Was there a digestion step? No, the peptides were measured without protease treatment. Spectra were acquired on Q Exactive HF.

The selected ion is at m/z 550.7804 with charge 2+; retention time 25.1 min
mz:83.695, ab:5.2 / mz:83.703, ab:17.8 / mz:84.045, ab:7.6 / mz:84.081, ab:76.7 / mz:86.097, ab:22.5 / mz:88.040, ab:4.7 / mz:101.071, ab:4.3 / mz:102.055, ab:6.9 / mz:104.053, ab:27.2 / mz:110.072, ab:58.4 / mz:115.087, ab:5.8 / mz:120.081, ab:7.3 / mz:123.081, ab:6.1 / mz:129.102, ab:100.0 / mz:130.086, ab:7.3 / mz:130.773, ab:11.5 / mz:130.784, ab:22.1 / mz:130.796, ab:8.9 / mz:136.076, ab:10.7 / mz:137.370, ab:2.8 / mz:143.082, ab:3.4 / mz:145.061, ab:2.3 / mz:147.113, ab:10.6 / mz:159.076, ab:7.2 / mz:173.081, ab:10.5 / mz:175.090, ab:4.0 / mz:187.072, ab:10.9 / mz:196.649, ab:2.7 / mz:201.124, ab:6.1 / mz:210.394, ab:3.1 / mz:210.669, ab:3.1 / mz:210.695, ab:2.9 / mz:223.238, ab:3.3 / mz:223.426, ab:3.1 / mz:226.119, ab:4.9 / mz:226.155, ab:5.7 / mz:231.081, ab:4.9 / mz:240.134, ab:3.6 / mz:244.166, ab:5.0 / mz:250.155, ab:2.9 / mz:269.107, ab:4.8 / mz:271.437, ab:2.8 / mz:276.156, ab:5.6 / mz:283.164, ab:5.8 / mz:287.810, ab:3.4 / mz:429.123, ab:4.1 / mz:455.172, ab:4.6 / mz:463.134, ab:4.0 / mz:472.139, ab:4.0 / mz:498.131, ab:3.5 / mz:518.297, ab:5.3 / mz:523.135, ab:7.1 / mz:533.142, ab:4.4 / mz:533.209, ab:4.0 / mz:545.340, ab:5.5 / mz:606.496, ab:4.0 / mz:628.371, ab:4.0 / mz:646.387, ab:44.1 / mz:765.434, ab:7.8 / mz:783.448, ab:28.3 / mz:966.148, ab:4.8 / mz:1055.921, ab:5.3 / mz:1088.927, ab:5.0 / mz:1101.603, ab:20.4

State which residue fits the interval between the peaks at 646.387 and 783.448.
The spacing comes out at 137.061. That corresponds to histidine (H), residue mass 137.059.

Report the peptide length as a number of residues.
Number of residues: 9.

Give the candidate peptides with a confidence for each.
  DAMHTLREK 0.99

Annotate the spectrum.
147.113 is y1+, 276.156 is y2+, 545.340 is y4+, 646.387 is y5+, 783.448 is y6+, 187.072 is b2+, 455.172 is b4+, 129.102 is y1-H2O+, 130.086 is y1-NH3+, 765.434 is y6-H2O+, 88.040 is a1+, 159.076 is a2+, 84.045 is immonium E-H2O, 84.081 is immonium K-NH3, 86.097 is immonium L/I, 102.055 is immonium E, 104.053 is immonium M, 110.072 is immonium H

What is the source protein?
Probable JmjC domain-containing histone demethylation protein 2C (JMJD1C, Q15652), residues 1918 to 1926.

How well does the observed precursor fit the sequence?
The calculated value is m/z 550.7795, and the resulting error is +1.7 ppm.